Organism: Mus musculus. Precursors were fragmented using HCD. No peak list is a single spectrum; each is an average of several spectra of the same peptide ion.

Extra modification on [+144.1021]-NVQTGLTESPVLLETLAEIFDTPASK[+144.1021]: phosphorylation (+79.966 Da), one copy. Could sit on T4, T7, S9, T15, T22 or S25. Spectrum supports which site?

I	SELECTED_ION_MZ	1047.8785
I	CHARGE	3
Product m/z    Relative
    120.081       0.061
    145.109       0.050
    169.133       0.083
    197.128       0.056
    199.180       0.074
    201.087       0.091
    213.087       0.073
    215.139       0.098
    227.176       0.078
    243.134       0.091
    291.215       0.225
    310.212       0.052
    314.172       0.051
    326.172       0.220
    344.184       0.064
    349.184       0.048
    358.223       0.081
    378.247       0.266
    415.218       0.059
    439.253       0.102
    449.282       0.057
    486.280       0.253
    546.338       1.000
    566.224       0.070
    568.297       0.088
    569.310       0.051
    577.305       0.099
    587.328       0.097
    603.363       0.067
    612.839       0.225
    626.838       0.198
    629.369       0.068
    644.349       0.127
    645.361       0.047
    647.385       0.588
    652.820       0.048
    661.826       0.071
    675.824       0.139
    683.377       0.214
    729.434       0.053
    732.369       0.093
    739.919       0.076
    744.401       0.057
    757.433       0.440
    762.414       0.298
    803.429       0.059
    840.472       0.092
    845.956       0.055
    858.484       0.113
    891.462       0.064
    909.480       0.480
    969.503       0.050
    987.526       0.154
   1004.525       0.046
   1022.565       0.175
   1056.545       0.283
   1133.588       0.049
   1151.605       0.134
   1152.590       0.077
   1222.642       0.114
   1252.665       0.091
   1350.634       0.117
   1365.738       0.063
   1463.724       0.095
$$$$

Looking at b7 at 858.484 and b8 at 987.526, the match is with S9, not with T7. S9 accounts for b5 at 644.349, b6 at 757.433 and b8 at 987.526, which T4 cannot do. ion(s): b11 at 1350.634 and b12 at 1463.724 | fits: S9 | does not fit: T15. It sits on S9: [+144.1021]-NVQTGLTES[+79.9663]PVLLETLAEIFDTPASK[+144.1021].

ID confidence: 0.99
Annotated peaks:
- 291.22: y1 +K[+144.1021]
- 378.25: y2 +S
- 449.28: y3 +A
- 546.34: y4 +P
- 647.39: y5 +T
- 762.41: y6 +D
- 909.48: y7 +F
- 1022.57: y8 +I
- 1151.61: y9 +E
- 1222.64: y10 +A
- 358.22: b2 +[+144.1021]-NV
- 486.28: b3 +Q
- 587.33: b4 +T
- 644.35: b5 +G
- 757.43: b6 +L
- 858.48: b7 +T
- 987.53: b8 +E
- 1350.63: b11 +S[+79.9663]PV
- 1463.72: b12 +L
- 629.37: y5-H2O
- 744.40: y6-H2O
- 891.46: y7-H2O
- 1133.59: y9-H2O
- 840.47: b7-H2O
- 1056.55: b9-H3PO4
- 1252.67: b11-H3PO4
- 729.43: a6
- 169.13: internal PV-CO
- 197.13: internal PV
- 199.18: internal LL-CO
- 201.09: internal AE
- 215.14: internal LT
- 227.18: internal LL
- 243.13: internal LE
- 310.21: internal PVL
- 314.17: internal LAE
- 326.17: internal LTE-H2O
- 344.18: internal LTE
- 415.22: internal ETLA
- 120.08: F immonium
- 145.11: tag ion
- 645.36: b5 isotope
- 1152.59: y9 isotope